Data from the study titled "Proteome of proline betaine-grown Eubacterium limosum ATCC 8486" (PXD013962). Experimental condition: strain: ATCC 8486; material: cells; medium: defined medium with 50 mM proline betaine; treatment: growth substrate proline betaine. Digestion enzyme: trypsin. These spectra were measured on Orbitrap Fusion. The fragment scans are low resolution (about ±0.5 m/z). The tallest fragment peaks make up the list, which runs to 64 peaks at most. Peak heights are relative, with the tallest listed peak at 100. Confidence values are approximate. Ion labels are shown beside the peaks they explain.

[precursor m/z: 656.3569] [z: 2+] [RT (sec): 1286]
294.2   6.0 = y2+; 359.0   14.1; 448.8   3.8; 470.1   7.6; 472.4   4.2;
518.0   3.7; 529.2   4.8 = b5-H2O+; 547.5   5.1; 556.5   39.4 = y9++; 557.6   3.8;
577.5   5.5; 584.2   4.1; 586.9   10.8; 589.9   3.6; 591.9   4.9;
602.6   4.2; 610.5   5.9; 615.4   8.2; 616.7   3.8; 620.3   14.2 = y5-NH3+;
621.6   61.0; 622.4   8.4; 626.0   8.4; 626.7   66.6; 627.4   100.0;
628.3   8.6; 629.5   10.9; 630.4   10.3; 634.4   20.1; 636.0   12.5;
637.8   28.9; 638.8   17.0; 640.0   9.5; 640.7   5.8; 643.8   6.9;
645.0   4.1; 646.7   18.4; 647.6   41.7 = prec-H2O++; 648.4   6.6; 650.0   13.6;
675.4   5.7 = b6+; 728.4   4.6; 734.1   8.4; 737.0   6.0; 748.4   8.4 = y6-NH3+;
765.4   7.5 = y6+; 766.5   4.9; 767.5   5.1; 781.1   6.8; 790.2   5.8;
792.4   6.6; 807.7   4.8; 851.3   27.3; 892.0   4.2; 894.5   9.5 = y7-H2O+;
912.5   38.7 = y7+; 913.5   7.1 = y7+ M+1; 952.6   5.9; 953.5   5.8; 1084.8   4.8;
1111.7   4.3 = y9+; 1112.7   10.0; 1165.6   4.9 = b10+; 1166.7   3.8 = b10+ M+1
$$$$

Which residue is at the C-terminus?
Lysine, K.

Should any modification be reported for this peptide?
No, nothing to report.

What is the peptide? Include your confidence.
1) SIAKFQNTQFK (99%)